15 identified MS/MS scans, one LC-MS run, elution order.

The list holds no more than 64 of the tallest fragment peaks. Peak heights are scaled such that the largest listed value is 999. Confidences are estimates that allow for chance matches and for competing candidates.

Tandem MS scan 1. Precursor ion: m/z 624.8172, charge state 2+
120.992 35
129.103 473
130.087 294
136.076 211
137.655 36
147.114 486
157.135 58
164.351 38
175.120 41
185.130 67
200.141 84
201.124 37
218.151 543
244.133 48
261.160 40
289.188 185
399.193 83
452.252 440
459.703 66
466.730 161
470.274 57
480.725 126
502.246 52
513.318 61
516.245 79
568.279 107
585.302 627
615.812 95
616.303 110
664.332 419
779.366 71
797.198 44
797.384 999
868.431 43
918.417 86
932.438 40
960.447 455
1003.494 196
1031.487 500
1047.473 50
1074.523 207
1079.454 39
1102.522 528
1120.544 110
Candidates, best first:
1. LAERDPDYAAK (prob. 99%)
Precursor mass error: +4.2 ppm
Matched intensity: 89%
Bonds covered: 8 of 10
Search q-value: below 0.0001
Protein: tRNA dimethylallyltransferase (miaA, A0A4P6HQT7)
Identified fragments:
147.114,y1
218.151,y2
289.188,y3
452.252,y4
664.332,y6
779.366,y7
568.279,y10^2
185.130,b2
470.274,b4
585.302,b5
797.384,b7
399.193,b7^2
960.447,b8
480.725,b8^2
1031.487,b9
516.245,b9^2
1102.522,b10
129.103,y1-18
130.087,y1-17
200.141,y2-18
201.124,y2-17
1047.473,y9-17
157.135,a2
1003.494,a9
1074.523,a10
615.812,parent-18^2
616.303,parent-17^2
136.076,imm. Y

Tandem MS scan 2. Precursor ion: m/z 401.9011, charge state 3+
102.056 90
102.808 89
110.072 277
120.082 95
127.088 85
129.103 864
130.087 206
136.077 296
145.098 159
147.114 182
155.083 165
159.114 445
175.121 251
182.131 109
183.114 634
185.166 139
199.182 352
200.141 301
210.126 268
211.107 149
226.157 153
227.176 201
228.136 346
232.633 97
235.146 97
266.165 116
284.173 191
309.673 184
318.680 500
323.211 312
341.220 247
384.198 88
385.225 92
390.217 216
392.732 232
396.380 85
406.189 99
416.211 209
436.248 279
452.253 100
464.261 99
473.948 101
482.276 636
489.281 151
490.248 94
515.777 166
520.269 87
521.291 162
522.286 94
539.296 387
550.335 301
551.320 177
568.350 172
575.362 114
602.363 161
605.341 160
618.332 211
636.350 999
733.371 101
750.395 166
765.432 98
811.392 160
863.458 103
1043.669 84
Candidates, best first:
1. QVIINPGPTHK (prob. 99%)
Precursor mass error: +3.6 ppm
Matched intensity: 60%
Bonds covered: 9 of 10
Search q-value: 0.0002
Protein: Large ribosomal subunit protein uL22 (rplV, A0A4P6HSR6)
Identified fragments:
147.114,y1
284.173,y2
385.225,y3
482.276,y4
539.296,y5
636.350,y6
318.680,y6^2
750.395,y7
228.136,b2
341.220,b3
568.350,b5
129.103,y1-18
130.087,y1-17
266.165,y2-18
464.261,y4-18
232.633,y4-18^2
521.291,y5-18
309.673,y6-18^2
733.371,y7-17
210.126,b2-18
211.107,b2-17
323.211,b3-18
550.335,b5-18
551.320,b5-17
200.141,a2
127.088,PG-28 internal
155.083,PG internal
199.182,II-28 internal
227.176,II internal
110.072,imm. H

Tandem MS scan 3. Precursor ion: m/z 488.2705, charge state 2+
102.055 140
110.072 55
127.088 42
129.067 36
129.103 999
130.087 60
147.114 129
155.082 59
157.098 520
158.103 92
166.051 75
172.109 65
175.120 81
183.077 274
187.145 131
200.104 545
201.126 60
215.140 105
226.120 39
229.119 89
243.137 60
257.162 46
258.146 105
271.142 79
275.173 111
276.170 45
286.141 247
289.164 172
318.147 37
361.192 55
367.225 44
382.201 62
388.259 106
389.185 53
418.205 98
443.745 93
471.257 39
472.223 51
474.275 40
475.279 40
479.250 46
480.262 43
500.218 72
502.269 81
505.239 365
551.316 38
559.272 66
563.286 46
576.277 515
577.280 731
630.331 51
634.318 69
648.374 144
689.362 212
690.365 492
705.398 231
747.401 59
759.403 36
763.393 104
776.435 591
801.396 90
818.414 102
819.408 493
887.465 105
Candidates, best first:
1. AQAGPYLQK (prob. 99%)
Precursor mass error: +8.1 ppm
Matched intensity: 39%
Bonds covered: 6 of 8
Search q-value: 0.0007
Protein: Uncharacterized protein (C3Y92_05035, A0A4P6HZ39)
Identified fragments:
147.114,y1
275.173,y2
388.259,y3
648.374,y5
705.398,y6
776.435,y7
200.104,b2
271.142,b3
129.103,y1-18
130.087,y1-17
257.162,y2-18
258.146,y2-17
759.403,y7-17
887.465,y8-17
183.077,b2-17
172.109,a2
226.120,AGP internal
318.147,GPY internal
389.185,AGPY internal
502.269,PYLQ internal
Another precursor seems to contribute: GVELASEGGR/2 at m/z 487.75, with b2 157.098, y1 175.120, b3 286.141, y3 289.164, y4 418.205, y5 505.239, y6 576.277, y7 689.362

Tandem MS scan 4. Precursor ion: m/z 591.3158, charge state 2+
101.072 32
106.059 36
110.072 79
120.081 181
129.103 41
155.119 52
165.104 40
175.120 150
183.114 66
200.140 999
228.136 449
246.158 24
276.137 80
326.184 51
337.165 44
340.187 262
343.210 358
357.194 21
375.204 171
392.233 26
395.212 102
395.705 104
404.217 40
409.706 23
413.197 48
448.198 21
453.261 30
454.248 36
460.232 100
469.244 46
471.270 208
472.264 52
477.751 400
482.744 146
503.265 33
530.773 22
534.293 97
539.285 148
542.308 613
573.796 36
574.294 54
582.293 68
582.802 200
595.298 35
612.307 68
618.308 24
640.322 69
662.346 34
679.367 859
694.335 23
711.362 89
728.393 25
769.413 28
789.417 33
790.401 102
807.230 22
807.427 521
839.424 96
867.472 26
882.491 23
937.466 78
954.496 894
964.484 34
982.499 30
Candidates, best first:
1. NIFQHAQPAR (prob. 99%)
Precursor mass error: +5.8 ppm
Matched intensity: 85%
Bonds covered: 9 of 9
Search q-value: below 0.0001
Protein: 2-amino-3,7-dideoxy-D-threo-hept-6-ulosonate synthase (C3Y92_17720, A0A4P6HNZ3)
Identified fragments:
175.120,y1
246.158,y2
343.210,y3
471.270,y4
542.308,y5
679.367,y6
340.187,y6^2
807.427,y7
404.217,y7^2
954.496,y8
477.751,y8^2
534.293,y9^2
228.136,b2
375.204,b3
503.265,b4
640.322,b5
711.362,b6
839.424,b7
326.184,y3-17
453.261,y4-18
454.248,y4-17
662.346,y6-17
790.401,y7-17
395.705,y7-17^2
937.466,y8-17
357.194,b3-18
694.335,b6-17
460.232,b8-17^2
200.140,a2
582.802,parent-17^2
276.137,FQ internal
337.165,QHA internal
413.197,FQH internal
101.072,imm. Q
110.072,imm. H
120.081,imm. F

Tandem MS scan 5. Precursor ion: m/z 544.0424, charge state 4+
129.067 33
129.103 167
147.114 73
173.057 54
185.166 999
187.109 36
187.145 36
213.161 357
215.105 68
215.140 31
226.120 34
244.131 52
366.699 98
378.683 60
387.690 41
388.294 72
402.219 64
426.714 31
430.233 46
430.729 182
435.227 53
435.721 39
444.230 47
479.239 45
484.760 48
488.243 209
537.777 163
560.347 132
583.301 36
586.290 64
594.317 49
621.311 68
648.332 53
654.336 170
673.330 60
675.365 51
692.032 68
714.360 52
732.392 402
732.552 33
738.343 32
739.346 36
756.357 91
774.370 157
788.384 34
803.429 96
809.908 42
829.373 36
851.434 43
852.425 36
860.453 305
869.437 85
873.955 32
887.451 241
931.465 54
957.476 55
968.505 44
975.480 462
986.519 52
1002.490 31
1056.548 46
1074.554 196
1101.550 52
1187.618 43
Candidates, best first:
1. VIVDKENSTIVDGAGDGDKIK (prob. 99%)
Precursor mass error: +6.0 ppm
Matched intensity: 77%
Bonds covered: 17 of 20
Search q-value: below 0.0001
Protein: Chaperonin GroEL (groL, A0A4V0YRB5)
Identified fragments:
147.114,y1
388.294,y3
560.347,y5
675.365,y6
732.392,y7
366.699,y7^2
803.429,y8
402.219,y8^2
860.453,y9
430.729,y9^2
975.480,y10
488.243,y10^2
1074.554,y11
537.777,y11^2
594.317,y12^2
430.233,y13^3
809.908,y16^2
873.955,y17^2
931.465,y18^2
621.311,y18^3
654.336,y19^3
692.032,y20^3
213.161,b2
986.519,b9
957.476,b19^2
129.103,y1-18
479.239,y10-18^2
1056.548,y11-18
968.505,b9-18
484.760,b9-18^2
185.166,a2
129.067,GA internal
173.057,DG internal
187.109,VD-28 internal
187.145,TI-28 internal
215.105,VD internal
215.140,TI internal
244.131,DK internal

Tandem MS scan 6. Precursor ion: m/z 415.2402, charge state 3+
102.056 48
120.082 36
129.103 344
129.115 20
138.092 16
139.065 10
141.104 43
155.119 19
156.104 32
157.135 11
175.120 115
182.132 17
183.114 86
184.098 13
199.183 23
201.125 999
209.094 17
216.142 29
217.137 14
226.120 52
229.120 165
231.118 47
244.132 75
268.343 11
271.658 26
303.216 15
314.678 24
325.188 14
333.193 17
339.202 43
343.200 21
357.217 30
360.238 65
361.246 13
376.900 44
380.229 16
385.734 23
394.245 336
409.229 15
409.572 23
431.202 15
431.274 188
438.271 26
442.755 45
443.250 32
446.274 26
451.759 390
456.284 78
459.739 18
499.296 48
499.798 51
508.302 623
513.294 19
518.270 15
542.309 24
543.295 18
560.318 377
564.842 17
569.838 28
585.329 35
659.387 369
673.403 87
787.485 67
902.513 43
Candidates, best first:
1. DLLDKVEAGKR (prob. 99%)
Precursor mass error: +4.5 ppm
Matched intensity: 80%
Bonds covered: 10 of 10
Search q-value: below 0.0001
Protein: Ribosome-binding ATPase YchF (ychF, A0A4P6HU58)
Identified fragments:
175.120,y1
303.216,y2
360.238,y3
431.274,y4
216.142,y4^2
560.318,y5
659.387,y6
787.485,y7
394.245,y7^2
902.513,y8
451.759,y8^2
508.302,y9^2
339.202,y9^3
564.842,y10^2
376.900,y10^3
229.120,b2
585.329,b5
542.309,y5-18
543.295,y5-17
271.658,y5-18^2
385.734,y7-17^2
442.755,y8-18^2
443.250,y8-17^2
499.296,y9-18^2
201.125,a2
244.132,DK internal
343.200,DKV internal
357.217,LDK internal
456.284,LDKV internal
102.056,imm. E
129.115,imm. R
499.798,y9-18^2 iso1

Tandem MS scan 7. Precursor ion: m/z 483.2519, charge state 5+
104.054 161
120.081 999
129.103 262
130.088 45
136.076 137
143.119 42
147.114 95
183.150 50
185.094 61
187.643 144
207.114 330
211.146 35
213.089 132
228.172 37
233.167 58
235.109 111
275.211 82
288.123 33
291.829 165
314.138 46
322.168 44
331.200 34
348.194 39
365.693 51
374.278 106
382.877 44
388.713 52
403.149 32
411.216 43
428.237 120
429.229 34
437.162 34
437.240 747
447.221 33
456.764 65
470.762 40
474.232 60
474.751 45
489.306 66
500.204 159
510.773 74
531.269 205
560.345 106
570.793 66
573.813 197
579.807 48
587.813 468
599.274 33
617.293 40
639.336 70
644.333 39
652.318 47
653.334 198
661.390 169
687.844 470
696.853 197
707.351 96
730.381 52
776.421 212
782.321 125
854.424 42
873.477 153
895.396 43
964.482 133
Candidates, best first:
1. AYIAHRHDPLMSFPDTADVKK (prob. 99%)
Precursor mass error: +7.3 ppm
Matched intensity: 84%
Bonds covered: 15 of 20
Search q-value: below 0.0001
Protein: Thiosulfate reductase (C3Y92_16355, A0A4P6HN92)
Identified fragments:
147.114,y1
275.211,y2
374.278,y3
187.643,y3^2
489.306,y4
560.345,y5
661.390,y6
331.200,y6^2
776.421,y7
388.713,y7^2
873.477,y8
437.240,y8^2
291.829,y8^3
510.773,y9^2
235.109,b2
348.194,b3
964.482,b8
322.168,b8^3
531.269,b9^2
587.813,b10^2
653.334,b11^2
696.853,b12^2
129.103,y1-18
130.088,y1-17
428.237,y8-18^2
474.232,b8-17^2
644.333,b11-18^2
687.844,b12-18^2
207.114,a2
183.150,PL-28 internal
185.094,DP-28 internal
211.146,PL internal
213.089,DP internal
228.172,VK internal
288.123,DTA internal
314.138,PDT internal
403.149,DTAD internal
500.204,PDTAD internal
599.274,PDTADV internal
104.054,imm. M
120.081,imm. F
136.076,imm. Y

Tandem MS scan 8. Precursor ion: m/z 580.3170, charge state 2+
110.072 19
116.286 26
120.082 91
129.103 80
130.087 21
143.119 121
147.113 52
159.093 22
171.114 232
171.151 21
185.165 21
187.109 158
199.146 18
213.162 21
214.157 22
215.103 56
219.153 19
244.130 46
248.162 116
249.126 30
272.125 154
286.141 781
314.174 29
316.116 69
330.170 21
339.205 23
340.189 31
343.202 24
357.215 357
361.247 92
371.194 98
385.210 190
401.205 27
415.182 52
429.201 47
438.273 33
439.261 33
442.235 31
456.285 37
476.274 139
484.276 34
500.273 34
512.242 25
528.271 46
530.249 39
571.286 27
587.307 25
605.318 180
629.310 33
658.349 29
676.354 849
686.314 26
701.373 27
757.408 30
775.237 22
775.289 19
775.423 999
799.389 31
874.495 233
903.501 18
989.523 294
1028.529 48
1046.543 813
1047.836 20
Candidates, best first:
1. IGDVVAEDLTK (prob. 99%)
Precursor mass error: +5.4 ppm
Matched intensity: 88%
Bonds covered: 10 of 10
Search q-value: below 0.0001
Protein: Sulfite reductase, assimilatory-type (C3Y92_10065, A0A4V0YQU8)
Identified fragments:
147.113,y1
248.162,y2
361.247,y3
476.274,y4
605.318,y5
676.354,y6
775.423,y7
874.495,y8
989.523,y9
1046.543,y10
171.114,b2
286.141,b3
385.210,b4
484.276,b5
799.389,b8
129.103,y1-18
130.087,y1-17
587.307,y5-18
658.349,y6-18
330.170,y6-17^2
757.408,y7-18
1028.529,y10-18
143.119,a2
357.215,a4
456.285,a5
171.151,VV-28 internal
187.109,DV-28 internal
199.146,VV internal
215.103,DV internal
272.125,GDV internal
314.174,DVV internal
316.116,AED internal
371.194,GDVV internal
415.182,VAED internal
429.201,AEDL internal

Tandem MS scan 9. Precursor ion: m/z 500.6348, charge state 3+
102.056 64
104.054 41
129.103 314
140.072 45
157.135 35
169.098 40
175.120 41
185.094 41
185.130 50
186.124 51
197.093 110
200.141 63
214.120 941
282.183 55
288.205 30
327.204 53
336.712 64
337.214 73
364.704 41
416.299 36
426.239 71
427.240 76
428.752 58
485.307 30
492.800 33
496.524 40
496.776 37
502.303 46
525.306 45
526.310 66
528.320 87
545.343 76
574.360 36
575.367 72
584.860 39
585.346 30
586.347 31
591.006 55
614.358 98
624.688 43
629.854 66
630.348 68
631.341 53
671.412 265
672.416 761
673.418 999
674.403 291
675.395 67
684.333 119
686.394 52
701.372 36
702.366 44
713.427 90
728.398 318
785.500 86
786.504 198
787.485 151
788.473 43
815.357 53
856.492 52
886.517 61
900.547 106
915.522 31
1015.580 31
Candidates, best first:
1. KLSGVEVLEEIRK (prob. 90%)
Precursor mass error: +7.1 ppm
Matched intensity: 14%
Bonds covered: 8 of 12
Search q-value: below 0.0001
Protein: Response regulator (C3Y92_03295, A0A4P6HYB8)
Identified fragments:
416.299,y3
545.343,y4
1015.580,y8
586.347,y10^2
629.854,y11^2
686.394,y12^2
485.307,b5
614.358,b6
713.427,b7
129.103,y1-18
200.141,y3-17^2
528.320,y4-17
102.056,imm. E

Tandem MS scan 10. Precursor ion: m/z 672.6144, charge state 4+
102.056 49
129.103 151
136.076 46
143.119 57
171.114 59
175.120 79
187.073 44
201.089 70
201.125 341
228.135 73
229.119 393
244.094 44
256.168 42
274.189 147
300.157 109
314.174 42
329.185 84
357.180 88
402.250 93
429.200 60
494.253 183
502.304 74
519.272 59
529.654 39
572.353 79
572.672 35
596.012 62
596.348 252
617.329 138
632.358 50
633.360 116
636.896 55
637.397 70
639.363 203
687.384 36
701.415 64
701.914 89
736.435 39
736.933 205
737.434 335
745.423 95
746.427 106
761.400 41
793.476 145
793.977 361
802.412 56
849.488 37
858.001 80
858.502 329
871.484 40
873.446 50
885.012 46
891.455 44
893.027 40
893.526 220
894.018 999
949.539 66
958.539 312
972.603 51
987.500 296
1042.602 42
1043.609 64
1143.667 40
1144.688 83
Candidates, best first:
1. AAIVFGLPAKKDPAGSGAYADDGIVQR (prob. 90%)
Precursor mass error: +7.7 ppm
Matched intensity: 7%
Bonds covered: 8 of 26
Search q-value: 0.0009
Protein: Delta-aminolevulinic acid dehydratase (C3Y92_18180, A0A4P6HUA9)
Identified fragments:
175.120,y1
402.250,y3
572.353,y5
687.384,y6
802.412,y7
873.446,y8
256.168,b3
502.304,b5
136.076,imm. Y
Another precursor seems to contribute: VEAELAEKTAILKDVEVR/3 at m/z 671.72, with b2 229.119, y2 274.189, b3 300.157, b4 429.200, y5 617.329, y6 745.423

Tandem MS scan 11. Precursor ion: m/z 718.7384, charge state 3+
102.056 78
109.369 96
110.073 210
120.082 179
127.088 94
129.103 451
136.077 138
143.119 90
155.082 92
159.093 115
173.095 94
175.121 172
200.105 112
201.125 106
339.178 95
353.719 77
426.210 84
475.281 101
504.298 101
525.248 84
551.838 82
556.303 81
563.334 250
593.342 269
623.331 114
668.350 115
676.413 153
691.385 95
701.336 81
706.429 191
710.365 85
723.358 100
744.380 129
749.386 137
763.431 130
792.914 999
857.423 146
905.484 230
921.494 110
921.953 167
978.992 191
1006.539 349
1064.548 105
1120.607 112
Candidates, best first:
1. HTAVLALGGTNLTNDIAFGLR (prob. 90%)
Precursor mass error: +15.8 ppm
Matched intensity: 31%
Bonds covered: 7 of 20
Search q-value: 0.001
Protein: Cell division protein FtsA (ftsA, A0A4P6HZ80)
Identified fragments:
175.121,y1
563.334,y5
676.413,y6
905.484,y8
1006.539,y9
593.342,b6
706.429,b7
353.719,b7^2
504.298,b5-18
110.073,imm. H
120.082,imm. F

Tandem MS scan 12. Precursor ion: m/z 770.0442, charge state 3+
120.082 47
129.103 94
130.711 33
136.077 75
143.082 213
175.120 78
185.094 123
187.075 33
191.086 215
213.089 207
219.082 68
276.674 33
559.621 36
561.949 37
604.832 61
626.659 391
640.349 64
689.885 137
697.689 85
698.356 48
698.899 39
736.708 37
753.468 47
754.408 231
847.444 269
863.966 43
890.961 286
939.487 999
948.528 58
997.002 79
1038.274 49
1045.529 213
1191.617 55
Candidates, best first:
1. SMPDPSWEVAPFYLEEVRR (prob. 99%)
Precursor mass error: +4.9 ppm
Matched intensity: 72%
Bonds covered: 10 of 18
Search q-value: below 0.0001
Protein: Penicillin-binding protein (C3Y92_04585, A0A4P6HHR4)
Identified fragments:
175.120,y1
604.832,y9^2
640.349,y10^2
689.885,y11^2
754.408,y12^2
847.444,y13^2
890.961,y14^2
939.487,y15^2
997.002,y16^2
1045.529,y17^2
219.082,b2
1191.617,y9-17
191.086,a2
185.094,PS internal
213.089,PD internal
120.082,imm. F
136.077,imm. Y

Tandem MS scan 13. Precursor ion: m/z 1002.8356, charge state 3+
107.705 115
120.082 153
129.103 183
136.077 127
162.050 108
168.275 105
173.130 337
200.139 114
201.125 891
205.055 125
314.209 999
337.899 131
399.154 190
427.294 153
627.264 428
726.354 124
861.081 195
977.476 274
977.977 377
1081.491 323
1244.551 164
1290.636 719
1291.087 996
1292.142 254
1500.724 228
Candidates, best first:
1. TVIIPDGEIDPAVWGKAYPEEYETWK (prob. 90%)
Precursor mass error: +5.0 ppm
Matched intensity: 63%
Bonds covered: 8 of 25
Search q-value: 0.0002
Protein: nitrite reductase (cytochrome; ammonia-forming) (C3Y92_17155, A0A4P6HQ15)
Identified fragments:
726.354,y5
1081.491,y8
1244.551,y9
1500.724,y12
977.476,y16^2
201.125,b2
314.209,b3
427.294,b4
129.103,y1-18
173.130,a2
200.139,KA internal
399.154,PDGE internal
627.264,PDGEID internal
136.077,imm. Y
977.977,y16^2 iso1

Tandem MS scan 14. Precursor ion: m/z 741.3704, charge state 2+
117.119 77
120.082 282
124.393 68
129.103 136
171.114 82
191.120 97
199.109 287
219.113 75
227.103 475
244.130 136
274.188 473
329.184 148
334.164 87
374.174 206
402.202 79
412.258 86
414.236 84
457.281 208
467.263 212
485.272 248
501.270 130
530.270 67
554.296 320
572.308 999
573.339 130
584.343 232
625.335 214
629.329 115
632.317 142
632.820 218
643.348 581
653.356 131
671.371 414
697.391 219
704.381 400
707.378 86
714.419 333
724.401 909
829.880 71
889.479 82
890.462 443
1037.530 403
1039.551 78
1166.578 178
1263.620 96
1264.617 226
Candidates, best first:
1. FAPEFWMLADVR (prob. 99%)
Precursor mass error: +6.0 ppm
Matched intensity: 29%
Bonds covered: 7 of 11
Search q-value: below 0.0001
Protein: Glycosyl transferase (C3Y92_18795, A0A4P6HPF3)
Identified fragments:
274.188,y2
573.339,y5
704.381,y6
890.462,y7
1037.530,y8
1166.578,y9
1263.620,y10
632.317,y10^2
219.113,b2
191.120,a2
374.174,PEF internal
120.082,imm. F
632.820,y10^2 iso1

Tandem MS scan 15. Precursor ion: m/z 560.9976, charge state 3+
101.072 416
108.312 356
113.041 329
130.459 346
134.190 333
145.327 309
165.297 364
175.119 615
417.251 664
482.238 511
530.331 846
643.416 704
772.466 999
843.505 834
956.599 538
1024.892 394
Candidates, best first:
1. GAALNAVQIAELLLER (prob. 90%)
Precursor mass error: +8.3 ppm
Matched intensity: 66%
Bonds covered: 7 of 15
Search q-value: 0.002
Protein: Aspartate-semialdehyde dehydrogenase (asd, A0A4P6HNH1)
Identified fragments:
175.119,y1
417.251,y3
530.331,y4
643.416,y5
772.466,y6
843.505,y7
956.599,y8
101.072,a2

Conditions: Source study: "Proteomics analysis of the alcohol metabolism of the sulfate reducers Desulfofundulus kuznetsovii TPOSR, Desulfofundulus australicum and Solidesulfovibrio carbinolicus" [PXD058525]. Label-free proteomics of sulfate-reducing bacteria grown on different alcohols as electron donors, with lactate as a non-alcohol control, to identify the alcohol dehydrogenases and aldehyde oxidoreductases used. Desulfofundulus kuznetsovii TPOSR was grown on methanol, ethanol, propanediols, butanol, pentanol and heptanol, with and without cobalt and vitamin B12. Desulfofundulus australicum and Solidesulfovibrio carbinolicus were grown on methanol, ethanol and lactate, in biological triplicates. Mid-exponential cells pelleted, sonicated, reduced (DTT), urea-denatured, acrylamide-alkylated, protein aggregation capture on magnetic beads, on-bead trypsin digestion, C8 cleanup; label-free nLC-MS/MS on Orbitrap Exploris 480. The sample: material: cells; genotype: wild type; treatment: electron donor: ethanol; dose: 20 mM; medium: sulfate basal medium with cobalt and vitamin B12; time: mid-exponential phase. The digest was prepared with trypsin. Spectra were recorded on Orbitrap Exploris 480 using HCD fragmentation.